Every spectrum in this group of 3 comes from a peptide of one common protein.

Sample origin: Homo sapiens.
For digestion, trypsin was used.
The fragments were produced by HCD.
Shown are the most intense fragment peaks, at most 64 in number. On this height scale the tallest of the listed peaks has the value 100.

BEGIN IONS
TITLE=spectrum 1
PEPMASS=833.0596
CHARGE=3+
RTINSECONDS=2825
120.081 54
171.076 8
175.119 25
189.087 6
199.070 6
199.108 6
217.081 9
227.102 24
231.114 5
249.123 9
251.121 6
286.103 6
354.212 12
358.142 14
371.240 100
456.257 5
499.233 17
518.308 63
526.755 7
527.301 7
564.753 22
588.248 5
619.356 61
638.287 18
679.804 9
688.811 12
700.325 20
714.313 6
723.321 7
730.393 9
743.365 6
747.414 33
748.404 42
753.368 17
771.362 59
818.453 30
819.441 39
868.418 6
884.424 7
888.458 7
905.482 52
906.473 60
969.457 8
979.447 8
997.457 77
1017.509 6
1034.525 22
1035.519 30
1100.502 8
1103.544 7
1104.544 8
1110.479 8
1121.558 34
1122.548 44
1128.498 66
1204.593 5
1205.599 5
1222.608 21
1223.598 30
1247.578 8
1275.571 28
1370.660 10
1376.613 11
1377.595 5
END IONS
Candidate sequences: {"EDLRGEAPEMFTSESAQTFPVR": "very high"}
Annotation:
371.24	y3
997.46	b9
1128.50	b10
518.31	y4
619.36	y5
771.36	b7
120.08	imm(F)
905.48	y8
1121.56	y10
747.41	y6
818.45	y7
1275.57	b11
175.12	y1
227.10	internal PE
564.75	b10^2+
1034.53	y9
1222.61	y11
700.33	b6
638.29	b11^2+
499.23	b9^2+
358.14	internal PEM
688.81	b12^2+
354.21	y3-NH3
1376.61	b12
679.80	b12-H2O^2+
730.39	y6-NH3
249.12	b4-NH3^2+
217.08	a2
1110.48	b10-H2O
979.45	b9-H2O
171.08	internal TS-H2O
1100.50	a10
1247.58	a11
969.46	a9
1104.54	y10-H2O M+1
723.32	b13-H2O^2+
888.46	y8-NH3
1103.54	y10-H2O
743.37	a7
199.11	internal PE-CO
189.09	internal TS
868.42	b8
1205.60	y11-H2O M+1
456.26	internal LRGE
1204.59	y11-H2O

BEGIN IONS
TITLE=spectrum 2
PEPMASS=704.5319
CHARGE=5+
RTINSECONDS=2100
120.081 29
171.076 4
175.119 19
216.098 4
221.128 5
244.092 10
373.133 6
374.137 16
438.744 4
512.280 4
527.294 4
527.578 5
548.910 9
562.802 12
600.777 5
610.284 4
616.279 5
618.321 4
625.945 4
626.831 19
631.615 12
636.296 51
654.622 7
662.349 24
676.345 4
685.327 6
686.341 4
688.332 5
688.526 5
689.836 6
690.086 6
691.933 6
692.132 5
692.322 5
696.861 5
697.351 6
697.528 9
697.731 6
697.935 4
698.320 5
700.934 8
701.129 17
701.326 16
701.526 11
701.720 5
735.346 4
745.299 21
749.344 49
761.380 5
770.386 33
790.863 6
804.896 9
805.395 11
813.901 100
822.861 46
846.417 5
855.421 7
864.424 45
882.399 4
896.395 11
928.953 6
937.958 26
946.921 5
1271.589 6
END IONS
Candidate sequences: {"NEEKEDLRGEAPEM(ox)FTSESAQTFPVRHPDR": "very high"}
Annotation:
813.90	y14^2+
636.30	b11^2+
749.34	b13^2+
822.86	b14^2+
864.42	y15^2+
770.39	y13^2+
120.08	imm(F)
937.96	y16^2+
662.35	y11^2+
745.30	b6
175.12	y1
626.83	y10^2+
701.13	precursor-NH3^5+
374.14	internal PEM(ox)
701.33	precursor-NH3^5+ M+1
631.62	b16^3+
562.80	y9^2+
701.53	precursor-NH3^5+ M+2
896.40	b15^2+
805.40	y14-NH3^2+
244.09	b2
548.91	b14^3+
804.90	y14-H2O^2+
700.93	precursor-H2O^5+
855.42	y15-H2O^2+
697.35	y12-NH3^2+
1271.59	b11
373.13	b3
928.95	y16-H2O^2+
761.38	y13-H2O^2+
600.78	b10^2+
946.92	b16^2+
696.86	y12-H2O^2+
512.28	y8^2+
216.10	a2
438.74	y7^2+
618.32	y10-NH3^2+

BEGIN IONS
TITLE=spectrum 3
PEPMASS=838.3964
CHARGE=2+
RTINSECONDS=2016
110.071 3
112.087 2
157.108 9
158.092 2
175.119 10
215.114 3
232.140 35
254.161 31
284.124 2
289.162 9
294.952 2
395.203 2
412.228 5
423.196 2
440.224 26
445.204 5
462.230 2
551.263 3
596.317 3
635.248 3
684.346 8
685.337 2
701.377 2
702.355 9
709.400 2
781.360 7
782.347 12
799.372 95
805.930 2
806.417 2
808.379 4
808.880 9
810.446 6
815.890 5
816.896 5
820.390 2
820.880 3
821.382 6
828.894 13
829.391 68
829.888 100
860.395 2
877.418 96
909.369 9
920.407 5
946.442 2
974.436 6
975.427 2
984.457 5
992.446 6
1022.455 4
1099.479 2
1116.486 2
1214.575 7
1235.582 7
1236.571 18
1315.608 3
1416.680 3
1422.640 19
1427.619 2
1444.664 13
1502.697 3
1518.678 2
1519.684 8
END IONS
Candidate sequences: {"RPGEPFN(deam)GQMVTEGR": "very high"}
Annotation:
829.89	precursor-NH3^2+
877.42	y8
799.37	b7
829.39	precursor-H2O^2+
232.14	y2
254.16	b2
440.22	b4
1422.64	y13
1236.57	y11
782.35	b7-NH3
175.12	y1
157.11	y1-H2O
1519.68	y14
684.35	b6
781.36	b7-H2O
992.45	y9
974.44	y9-H2O
984.46	b9
445.20	y4-NH3
412.23	a4
215.11	y2-NH3
1315.61	b12
423.20	b4-NH3
158.09	y1-NH3
112.09	imm(R-NH3)
462.23	y4
284.12	internal PGE
975.43	y9-NH3
820.39	y7
860.40	y8-NH3
1427.62	b13-NH3

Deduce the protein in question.
Thrombospondin type-1 domain-containing protein 4 (THSD4, Q6ZMP0).

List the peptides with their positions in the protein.
RPGEPFNGQMVTEGR (542-556), NEEKEDLRGEAPEMFTSESAQTFPVRHPDR (567-596), EDLRGEAPEMFTSESAQTFPVR (571-592).

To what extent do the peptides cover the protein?
The covered part amounts to 45 of 1018 residues (4%).